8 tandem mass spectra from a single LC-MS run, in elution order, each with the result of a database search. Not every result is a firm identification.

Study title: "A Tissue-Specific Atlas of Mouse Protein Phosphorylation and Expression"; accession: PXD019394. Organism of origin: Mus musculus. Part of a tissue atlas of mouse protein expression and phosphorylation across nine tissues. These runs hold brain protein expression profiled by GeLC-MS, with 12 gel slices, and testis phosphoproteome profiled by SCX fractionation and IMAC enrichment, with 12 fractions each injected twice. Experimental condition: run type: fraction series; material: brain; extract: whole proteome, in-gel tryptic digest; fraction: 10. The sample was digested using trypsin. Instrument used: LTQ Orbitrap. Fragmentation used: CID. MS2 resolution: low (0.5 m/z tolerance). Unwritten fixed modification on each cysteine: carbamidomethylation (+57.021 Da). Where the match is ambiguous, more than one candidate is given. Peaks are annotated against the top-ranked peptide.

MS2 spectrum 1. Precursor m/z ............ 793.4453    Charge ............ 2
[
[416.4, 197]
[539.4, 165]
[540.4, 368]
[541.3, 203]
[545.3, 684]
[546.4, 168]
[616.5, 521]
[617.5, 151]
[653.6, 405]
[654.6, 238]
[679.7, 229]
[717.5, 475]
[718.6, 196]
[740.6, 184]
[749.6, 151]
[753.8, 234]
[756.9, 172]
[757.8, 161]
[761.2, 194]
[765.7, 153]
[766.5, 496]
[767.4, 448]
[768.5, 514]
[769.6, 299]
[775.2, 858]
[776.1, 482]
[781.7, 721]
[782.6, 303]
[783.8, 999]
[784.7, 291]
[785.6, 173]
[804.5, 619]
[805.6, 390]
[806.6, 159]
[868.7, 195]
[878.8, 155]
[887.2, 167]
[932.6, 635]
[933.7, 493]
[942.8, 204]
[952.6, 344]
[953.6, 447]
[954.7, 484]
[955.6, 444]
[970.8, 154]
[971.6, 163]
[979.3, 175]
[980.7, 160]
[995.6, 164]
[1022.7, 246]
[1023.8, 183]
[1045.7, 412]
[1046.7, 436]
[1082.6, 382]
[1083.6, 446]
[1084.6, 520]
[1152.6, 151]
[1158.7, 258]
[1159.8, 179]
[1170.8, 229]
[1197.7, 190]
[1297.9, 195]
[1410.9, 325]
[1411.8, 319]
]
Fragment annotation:
416.4	y3 +QLR
545.3	y4 +E
616.5	y5 +A
717.5	y6 +T
804.5	y7 +S
1046.7	y9 +LQ[Deamidated]
540.4	b5
653.6	b6 +L
970.8	b9 +Q[Deamidated]ST
1170.8	b11 +AE
952.6	b9-H2O
953.6	b9-NH3
1152.6	b11-H2O
546.4	y4 isotope
617.5	y5 isotope
718.6	y6 isotope
805.6	y7 isotope
Best match: AELLLLQ[Deamidated]STAEQLR, 0.70 / AELLLLQSTAEQLR isolated at M+1, 0.15
Protein's organism: Mus musculus
Neutral mass: 1584.876 Da

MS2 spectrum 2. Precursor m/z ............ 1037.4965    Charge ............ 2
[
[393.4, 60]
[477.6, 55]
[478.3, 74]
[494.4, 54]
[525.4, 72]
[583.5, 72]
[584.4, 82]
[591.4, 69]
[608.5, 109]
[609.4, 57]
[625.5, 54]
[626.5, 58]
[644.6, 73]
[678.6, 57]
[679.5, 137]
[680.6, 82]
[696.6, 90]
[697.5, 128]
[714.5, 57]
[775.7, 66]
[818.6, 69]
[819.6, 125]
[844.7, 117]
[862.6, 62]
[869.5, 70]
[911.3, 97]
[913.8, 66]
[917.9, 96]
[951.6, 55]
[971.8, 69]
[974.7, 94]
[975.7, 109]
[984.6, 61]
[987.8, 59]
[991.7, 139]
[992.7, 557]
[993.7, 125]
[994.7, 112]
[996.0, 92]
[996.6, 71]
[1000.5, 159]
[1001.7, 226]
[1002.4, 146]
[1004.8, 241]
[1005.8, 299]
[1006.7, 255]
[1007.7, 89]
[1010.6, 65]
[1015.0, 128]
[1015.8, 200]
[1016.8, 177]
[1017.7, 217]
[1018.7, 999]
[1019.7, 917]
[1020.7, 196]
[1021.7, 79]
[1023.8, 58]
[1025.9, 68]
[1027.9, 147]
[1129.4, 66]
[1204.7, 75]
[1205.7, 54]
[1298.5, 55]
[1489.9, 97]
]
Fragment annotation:
525.4	y4
975.7	y8
1204.7	y10 +ND
1489.9	y12 +WV
911.3	y15²⁺ +M[Oxidation]LA
584.4	b5
869.5	b7 +WV
1298.5	b11
1027.9	prec-H2O²⁺
1205.7	y10 isotope
Best match: HDM[Oxidation]LAWVNDSLHLNYTK isolated at M+1, 0.40
Neutral mass: 2072.978 Da (M+1 peak)

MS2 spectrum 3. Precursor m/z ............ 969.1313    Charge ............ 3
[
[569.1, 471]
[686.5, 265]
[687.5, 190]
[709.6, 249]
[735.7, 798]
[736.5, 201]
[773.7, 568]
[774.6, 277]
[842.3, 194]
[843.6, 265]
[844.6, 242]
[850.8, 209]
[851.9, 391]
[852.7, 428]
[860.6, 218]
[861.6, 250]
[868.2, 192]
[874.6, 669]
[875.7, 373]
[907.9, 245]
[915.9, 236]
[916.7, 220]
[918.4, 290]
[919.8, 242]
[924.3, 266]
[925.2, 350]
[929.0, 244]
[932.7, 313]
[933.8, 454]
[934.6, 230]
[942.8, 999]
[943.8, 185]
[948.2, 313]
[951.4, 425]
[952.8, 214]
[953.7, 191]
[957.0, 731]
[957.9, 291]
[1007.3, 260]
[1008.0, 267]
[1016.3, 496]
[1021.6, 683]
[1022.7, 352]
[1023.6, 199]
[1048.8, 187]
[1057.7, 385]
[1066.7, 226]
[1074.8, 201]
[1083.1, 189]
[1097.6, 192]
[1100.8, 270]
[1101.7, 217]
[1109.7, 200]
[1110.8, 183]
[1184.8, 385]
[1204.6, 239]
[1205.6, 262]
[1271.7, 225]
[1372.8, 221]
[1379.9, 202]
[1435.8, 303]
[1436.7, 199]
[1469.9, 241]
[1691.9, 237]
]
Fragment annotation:
686.5	y7
773.7	y8 +S
874.6	y9 +T
1021.6	y10 +F
1184.8	y11 +Y
1271.7	y12 +S
1372.8	y13 +T
1469.9	y14 +P
735.7	y14²⁺
932.7	y18²⁺
1074.8	y20²⁺ +HF
1204.6	b13
1435.8	b16 +SGS
942.8	b20²⁺
1016.3	b21²⁺ +F
1066.7	b22²⁺ +T
1379.9	b29²⁺
709.6	b16-H2O²⁺
1007.3	b21-H2O²⁺
1057.7	b22-H2O²⁺
774.6	y8 isotope
875.7	y9 isotope
1022.7	y10 isotope
1436.7	b16 isotope
Best match: SGGGSGGPLSHFYSGSPTSYFTSGLQAGLK isolated at M+1, 0.85
Formula: C129H190N34O43
Calculated mass: 2903.3726 Da
Neutral mass: 2904.372 Da (M+1 peak)
Residues whose order the peaks leave open: S1-S10, H11-F12, S14-S16, G24-L29

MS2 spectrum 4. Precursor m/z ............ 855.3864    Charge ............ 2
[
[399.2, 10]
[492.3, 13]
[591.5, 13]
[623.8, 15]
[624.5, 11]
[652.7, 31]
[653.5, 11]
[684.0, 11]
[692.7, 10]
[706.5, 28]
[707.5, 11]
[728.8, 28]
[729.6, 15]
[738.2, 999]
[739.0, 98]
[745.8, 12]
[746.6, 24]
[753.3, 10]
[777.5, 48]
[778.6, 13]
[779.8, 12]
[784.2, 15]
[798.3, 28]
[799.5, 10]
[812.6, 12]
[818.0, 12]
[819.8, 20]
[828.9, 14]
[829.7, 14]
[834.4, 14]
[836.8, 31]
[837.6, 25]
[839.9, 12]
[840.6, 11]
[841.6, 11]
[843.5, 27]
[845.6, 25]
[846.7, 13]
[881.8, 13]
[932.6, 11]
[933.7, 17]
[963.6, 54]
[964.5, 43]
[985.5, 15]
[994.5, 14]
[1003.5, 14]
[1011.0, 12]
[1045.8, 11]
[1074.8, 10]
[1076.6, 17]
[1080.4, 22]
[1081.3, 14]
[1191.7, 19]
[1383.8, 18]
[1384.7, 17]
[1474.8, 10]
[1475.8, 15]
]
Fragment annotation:
706.5	y6
777.5	y7 +A
963.6	y8 +W
738.2	y13²⁺
746.6	b7
707.5	y6 isotope
778.6	y7 isotope
Best match: SFPGEDIWADVMADR isolated at M+1, 0.99
Formula: C75H109N19O25S
Calculated mass: 1707.7563 Da
Protein's organism: Mus musculus
Neutral mass: 1708.758 Da (M+1 peak)
Residues whose order the peaks leave open: S1-F2, P3-I7, D10-R15

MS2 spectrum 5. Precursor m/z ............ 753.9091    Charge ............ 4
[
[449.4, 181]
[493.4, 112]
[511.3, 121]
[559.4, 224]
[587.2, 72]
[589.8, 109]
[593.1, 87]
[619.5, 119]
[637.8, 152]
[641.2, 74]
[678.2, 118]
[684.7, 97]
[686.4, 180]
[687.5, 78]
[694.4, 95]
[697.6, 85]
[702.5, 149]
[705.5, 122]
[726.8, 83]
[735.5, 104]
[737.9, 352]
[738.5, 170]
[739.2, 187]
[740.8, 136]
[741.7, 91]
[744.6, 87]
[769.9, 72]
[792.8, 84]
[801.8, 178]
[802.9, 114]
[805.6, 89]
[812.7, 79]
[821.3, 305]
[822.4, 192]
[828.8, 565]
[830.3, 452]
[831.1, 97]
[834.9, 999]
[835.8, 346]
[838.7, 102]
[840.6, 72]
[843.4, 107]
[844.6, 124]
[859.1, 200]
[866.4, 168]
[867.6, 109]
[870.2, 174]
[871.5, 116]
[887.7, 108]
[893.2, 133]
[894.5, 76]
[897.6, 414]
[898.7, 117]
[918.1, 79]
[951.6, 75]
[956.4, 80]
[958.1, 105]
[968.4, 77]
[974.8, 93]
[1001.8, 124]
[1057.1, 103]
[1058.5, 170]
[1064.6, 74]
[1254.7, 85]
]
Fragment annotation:
559.4	y5
897.6	y8 +PIQ
449.4	y8²⁺
737.9	y14²⁺
511.3	b5
951.6	b9
1064.6	b10 +I
769.9	b14²⁺
918.1	b17²⁺ +PAQ
1058.5	b20²⁺ +PAL
493.4	b5-H2O
898.7	y8 isotope
Best match: IINLGPVMLISEEQ[Deamidated]PAQPALPIQPEGTR, 0.45 / IINLGPVMLISEEQPAQPALPIQPEGTR isolated at M+1, 0.20 / IINLGPVMLISEEQPAQ[Deamidated]PALPIQPEGTR, 0.05
Neutral mass: 3011.607 Da

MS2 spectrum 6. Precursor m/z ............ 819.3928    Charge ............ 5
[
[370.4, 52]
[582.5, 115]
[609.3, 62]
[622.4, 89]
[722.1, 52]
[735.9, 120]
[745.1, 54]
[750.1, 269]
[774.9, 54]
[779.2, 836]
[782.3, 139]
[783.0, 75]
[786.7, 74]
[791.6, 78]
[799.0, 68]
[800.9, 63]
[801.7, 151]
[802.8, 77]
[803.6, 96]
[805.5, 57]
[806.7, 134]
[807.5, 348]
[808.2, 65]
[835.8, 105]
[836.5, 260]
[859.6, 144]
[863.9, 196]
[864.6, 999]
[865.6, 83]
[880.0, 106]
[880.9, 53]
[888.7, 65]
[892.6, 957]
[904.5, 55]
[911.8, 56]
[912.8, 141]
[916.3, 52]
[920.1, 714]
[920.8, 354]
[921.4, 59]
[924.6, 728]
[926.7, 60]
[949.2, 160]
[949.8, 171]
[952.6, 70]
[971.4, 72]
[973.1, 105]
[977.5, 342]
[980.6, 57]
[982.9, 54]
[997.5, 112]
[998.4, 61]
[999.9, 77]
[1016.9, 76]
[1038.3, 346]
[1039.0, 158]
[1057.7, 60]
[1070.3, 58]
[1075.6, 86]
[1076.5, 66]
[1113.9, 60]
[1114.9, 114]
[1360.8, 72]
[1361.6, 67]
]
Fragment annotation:
949.2	y10
920.1	y17²⁺
1360.8	y27²⁺
782.3	b8
Best match: AEEGLPANESFLN[Deamidated]GNLAGATLSPMHTKTYQASTQPGSSSK, 0.20 / AEEGLPANESFLNGNLAGATLSPMHTKTYQASTQPGSSSK isolated at M+1, 0.05
Neutral mass: 4091.928 Da

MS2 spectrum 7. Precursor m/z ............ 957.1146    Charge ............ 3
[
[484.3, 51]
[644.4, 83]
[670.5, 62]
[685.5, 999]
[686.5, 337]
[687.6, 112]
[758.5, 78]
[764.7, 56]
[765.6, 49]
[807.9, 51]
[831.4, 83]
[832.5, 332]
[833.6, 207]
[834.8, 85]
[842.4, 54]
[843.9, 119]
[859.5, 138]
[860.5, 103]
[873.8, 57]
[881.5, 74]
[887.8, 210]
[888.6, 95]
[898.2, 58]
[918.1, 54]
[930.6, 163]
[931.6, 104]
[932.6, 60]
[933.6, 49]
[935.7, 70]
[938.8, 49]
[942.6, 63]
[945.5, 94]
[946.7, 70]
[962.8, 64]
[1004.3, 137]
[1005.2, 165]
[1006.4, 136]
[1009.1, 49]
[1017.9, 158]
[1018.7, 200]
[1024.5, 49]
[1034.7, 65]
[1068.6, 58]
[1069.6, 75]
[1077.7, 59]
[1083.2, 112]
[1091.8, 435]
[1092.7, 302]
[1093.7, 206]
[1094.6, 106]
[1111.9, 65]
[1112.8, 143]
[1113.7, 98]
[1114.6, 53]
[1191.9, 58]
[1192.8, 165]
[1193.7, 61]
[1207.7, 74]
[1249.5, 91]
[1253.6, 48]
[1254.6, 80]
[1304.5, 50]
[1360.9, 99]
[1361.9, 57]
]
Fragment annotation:
685.5	y7
832.5	y8 +F
945.5	y9 +L
1092.7	y10 +M[Oxidation]
1207.7	y11 +D
1068.6	y19²⁺
484.3	b4
644.4	b5 +C
859.5	b8 +SGA
930.6	b9 +A
1253.6	b11 +YC
1017.9	b17²⁺
1091.8	b18²⁺ +F
1360.9	b24²⁺
842.4	b8-NH3
1009.1	b17-H2O²⁺
887.8	y15²⁺ or b15²⁺
686.5	y7 isotope
833.6	y8 isotope
931.6	b9 isotope
946.7	y9 isotope
1093.7	y10 isotope
Best match: IEQLCSGAAYCQFMDM[Oxidation]LFPGSIALK isolated at M+3, 0.65 / IEQLCSGAAYCQ[Deamidated]FMDM[Oxidation]LFPGSIALK isolated at M+2, 0.25
Protein's organism: Mus musculus
Neutral mass: 2868.322 Da (M+3 peak)

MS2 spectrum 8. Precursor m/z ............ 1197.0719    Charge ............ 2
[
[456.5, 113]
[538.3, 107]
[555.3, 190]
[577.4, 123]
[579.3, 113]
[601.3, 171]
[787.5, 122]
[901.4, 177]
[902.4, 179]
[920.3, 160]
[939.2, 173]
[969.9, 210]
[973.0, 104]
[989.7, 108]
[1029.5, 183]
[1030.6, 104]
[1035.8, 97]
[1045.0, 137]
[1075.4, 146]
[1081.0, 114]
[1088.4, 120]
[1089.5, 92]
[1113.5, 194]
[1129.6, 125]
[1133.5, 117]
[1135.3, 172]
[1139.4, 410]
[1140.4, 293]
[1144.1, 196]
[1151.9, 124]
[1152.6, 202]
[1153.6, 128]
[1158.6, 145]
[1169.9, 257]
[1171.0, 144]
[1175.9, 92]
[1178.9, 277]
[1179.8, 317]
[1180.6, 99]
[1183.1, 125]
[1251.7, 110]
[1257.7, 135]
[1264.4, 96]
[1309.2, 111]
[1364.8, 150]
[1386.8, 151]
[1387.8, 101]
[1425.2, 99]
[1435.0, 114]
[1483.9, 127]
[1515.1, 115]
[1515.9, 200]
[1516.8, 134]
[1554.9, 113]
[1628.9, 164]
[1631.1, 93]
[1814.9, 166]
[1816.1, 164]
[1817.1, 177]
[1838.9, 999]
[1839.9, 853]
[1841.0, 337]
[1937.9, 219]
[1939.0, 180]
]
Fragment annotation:
579.3	y6
1838.9	y17
1937.9	y18 +V
555.3	b5
1029.5	b9
1158.6	b10 +E
1386.8	b12 +EV
1628.9	b14 +QN
1814.9	b16 +SV
538.3	b5-NH3
1030.6	b9 isotope
1387.8	b12 isotope
1816.1	b16 isotope
1839.9	y17 isotope
1939.0	y18 isotope
Best match: DNLIVPILEEEVQNSVSGESEA with a sodium ion in place of a proton (+21.982 Da); the site is not settled, 0.40
Neutral mass: 2392.129 Da